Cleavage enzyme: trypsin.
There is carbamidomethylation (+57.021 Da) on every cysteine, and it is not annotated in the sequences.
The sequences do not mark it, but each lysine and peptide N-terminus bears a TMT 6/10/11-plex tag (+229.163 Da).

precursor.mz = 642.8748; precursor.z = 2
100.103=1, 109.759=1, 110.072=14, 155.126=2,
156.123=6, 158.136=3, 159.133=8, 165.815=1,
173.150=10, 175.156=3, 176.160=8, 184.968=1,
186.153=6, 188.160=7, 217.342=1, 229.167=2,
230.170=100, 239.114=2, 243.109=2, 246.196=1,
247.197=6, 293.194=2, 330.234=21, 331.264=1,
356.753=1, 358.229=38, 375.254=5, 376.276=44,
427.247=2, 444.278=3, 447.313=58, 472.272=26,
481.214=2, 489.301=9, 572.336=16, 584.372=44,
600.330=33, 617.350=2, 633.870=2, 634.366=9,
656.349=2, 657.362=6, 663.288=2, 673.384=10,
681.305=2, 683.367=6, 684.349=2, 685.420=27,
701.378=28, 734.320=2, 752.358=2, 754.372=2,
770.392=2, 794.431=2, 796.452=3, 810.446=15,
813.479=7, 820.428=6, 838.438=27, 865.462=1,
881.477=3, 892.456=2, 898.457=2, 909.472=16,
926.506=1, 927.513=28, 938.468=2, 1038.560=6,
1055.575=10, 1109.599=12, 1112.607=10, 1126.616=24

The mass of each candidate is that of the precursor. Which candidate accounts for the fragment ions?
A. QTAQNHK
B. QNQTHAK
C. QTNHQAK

B

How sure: 99%
Peak annotations: 110.07 is imm. H | 230.17 is tag ion | 239.11 is internal TH | 243.11 is internal NQ | 330.23 is a1 | 358.23 is b1 | 376.28 is y1 | 444.28 is a2 | 447.31 is y2 | 472.27 is b2 | 481.21 is internal NQTH | 572.34 is a3 | 584.37 is y3 | 600.33 is b3 | 633.87 is parent-H2O++ | 634.37 is parent-NH3++ | 673.38 is a4 | 683.37 is b4-H2O | 684.35 is b4-NH3 | 685.42 is y4 | 701.38 is b4 | 796.45 is y5-NH3 | 810.45 is a5 | 813.48 is y5 | 820.43 is b5-H2O | 838.44 is b5 | 881.48 is a6 | 909.47 is b6 | 927.51 is y6